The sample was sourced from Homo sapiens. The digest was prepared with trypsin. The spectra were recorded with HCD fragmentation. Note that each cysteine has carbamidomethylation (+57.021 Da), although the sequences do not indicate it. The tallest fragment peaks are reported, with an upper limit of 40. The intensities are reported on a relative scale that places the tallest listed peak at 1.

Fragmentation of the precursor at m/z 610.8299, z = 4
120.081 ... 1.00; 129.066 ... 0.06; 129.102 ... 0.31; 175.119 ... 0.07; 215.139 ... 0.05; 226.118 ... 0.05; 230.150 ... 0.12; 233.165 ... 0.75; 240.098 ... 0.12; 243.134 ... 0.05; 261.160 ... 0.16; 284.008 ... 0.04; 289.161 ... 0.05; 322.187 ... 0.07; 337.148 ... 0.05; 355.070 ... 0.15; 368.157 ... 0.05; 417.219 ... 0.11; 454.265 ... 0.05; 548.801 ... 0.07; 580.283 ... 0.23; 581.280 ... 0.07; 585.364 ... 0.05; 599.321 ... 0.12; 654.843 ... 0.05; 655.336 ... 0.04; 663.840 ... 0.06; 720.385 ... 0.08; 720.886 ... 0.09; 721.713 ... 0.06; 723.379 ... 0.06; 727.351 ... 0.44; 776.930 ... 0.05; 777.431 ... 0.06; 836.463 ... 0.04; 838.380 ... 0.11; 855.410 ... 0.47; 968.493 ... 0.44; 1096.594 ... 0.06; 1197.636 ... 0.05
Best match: FLEQQNKLLETKLQFYQNR (near certain)
Modified residues: none
Molecular formula: C111H174N30O32
Calculated monoisotopic mass: 2439.2910 Da
Precursor mass error: -0.2 ppm
Cleavages seen: 13 of 18
Assigned peaks:
- 120.081: Imm-F
- 233.165: a_2
- 855.410: y_6
- 968.493: y_7
- 727.351: y_5
- 580.283: y_4
- 261.160: b_2
- 599.321: y_9++
- 230.150: int(TK)
- 838.380: y_6-NH3
- 417.219: y_3
- 720.886: y_11++ isotope
- 720.385: y_11++
- 175.119: y_1
- 548.801: y_8++
- 663.840: y_10++
- 1096.594: y_8
- 777.431: y_12++ isotope
- 215.139: int(LE-CO)
- 654.843: y_10-H2O++
- 243.134: int(LE)
- 289.161: y_2
- 1197.636: y_9
- 776.930: y_12++